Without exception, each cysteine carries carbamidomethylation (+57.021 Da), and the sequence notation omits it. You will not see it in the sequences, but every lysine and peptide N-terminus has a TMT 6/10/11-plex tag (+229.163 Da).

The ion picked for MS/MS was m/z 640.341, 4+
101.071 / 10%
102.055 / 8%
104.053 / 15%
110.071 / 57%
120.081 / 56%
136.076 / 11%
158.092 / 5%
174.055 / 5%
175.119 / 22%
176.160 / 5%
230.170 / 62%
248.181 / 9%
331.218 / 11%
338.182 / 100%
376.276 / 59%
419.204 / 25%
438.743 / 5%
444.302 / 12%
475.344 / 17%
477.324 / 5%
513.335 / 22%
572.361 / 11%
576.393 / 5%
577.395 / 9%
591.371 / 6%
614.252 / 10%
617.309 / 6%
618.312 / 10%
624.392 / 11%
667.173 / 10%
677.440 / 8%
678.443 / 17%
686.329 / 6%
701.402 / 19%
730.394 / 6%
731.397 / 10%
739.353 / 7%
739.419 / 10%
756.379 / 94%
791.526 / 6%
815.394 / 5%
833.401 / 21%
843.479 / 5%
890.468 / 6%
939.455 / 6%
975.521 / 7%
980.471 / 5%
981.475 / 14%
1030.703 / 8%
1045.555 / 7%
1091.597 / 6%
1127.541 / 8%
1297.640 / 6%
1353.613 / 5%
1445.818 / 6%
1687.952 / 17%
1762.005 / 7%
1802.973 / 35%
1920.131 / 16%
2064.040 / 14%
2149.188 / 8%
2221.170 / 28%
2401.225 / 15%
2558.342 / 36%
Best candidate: TIQEMQQKLEDFRDYR
ID confidence: confident, 99%
Monoisotopic mass: 2557.3365 Da
Intensity explained: 56%
Protein match: Alpha-actinin-4 (ACTN4, O43707)
Protein's organism: Homo sapiens
Observed mass: 2557.335 Da
Residues the ladder does not order: M5-K8, L9-E10, R13-D14
Ion assignments: 101.071 [imm(Q)]; 102.055 [imm(E)]; 104.053 [imm(M)]; 120.081 [imm(F)]; 136.076 [imm(Y)]; 158.092 [y1-17]; 175.119 [y1]; 230.170 [whole tag]; 331.218 [b1]; 338.182 [y2]; 419.204 [int(DFR)]; 444.302 [b2]; 572.361 [b3]; 701.402 [b4]; 739.353 [y5-17]; 756.379 [y5]; 975.521 [b12(2+)]; 1445.818 [b8]; 1687.952 [b10]; 1802.973 [b11]; 2221.170 [b14]; 2558.342 [precursor]

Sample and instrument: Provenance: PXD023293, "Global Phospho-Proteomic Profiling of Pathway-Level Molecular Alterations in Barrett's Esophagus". Material from Homo sapiens was analysed. Sample details: material: esophageal biopsy; multiplexed: Barrett's esophagus, paired adjacent normal and non-Barrett's control biopsies. The protein sample was treated with trypsin for digestion. Data were collected on Q Exactive HF-X. Charge deconvolution was applied to those fragments whose charge was readable.